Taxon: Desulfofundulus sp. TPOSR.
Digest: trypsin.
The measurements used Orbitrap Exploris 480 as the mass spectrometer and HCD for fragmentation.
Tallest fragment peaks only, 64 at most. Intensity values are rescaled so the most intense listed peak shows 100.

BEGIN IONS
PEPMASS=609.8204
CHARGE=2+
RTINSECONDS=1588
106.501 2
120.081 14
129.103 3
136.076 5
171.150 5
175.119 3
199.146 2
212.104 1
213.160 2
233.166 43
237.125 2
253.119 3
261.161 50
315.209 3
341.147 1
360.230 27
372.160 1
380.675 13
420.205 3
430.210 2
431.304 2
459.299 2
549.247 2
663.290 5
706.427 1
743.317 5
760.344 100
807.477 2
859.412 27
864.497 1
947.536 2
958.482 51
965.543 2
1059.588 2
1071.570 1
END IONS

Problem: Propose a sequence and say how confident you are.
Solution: FIVVPNEMNR, 0.99

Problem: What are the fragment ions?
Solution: 760.344 is y(6) | 958.482 is y(8) | 261.161 is b(2) | 233.166 is a(2) | 360.230 is b(3) | 859.412 is y(7) | 120.081 is F immonium | 380.675 is y(6)++ | 743.317 is y(6)-NH3 | 663.290 is y(5) | 171.150 is VV-CO internal | 175.119 is y(1) | 420.205 is y(3) | 199.146 is VV internal | 213.160 is IV internal | 431.304 is a(4) | 549.247 is y(4) | 459.299 is b(4) | 430.210 is y(7)++ | 1071.570 is y(9) | 341.147 is PNE internal | 372.160 is y(6)-NH3++ | 212.104 is PN internal

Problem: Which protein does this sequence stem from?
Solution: UPF0182 protein SAMN02745219_00897 (SAMN02745219_00897, A0A1M6DFG6, Desulfofundulus thermosubterraneus), residues 307 to 316.

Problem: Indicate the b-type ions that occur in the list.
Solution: b2, b3 and b4.

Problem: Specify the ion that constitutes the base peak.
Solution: Ion y(6) is the peak at m/z 760.344: the last 6 residues (PNEMNR), charge 1+.

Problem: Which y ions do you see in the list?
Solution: y1, y3, y4, y5, y6, y7, y8 and y9.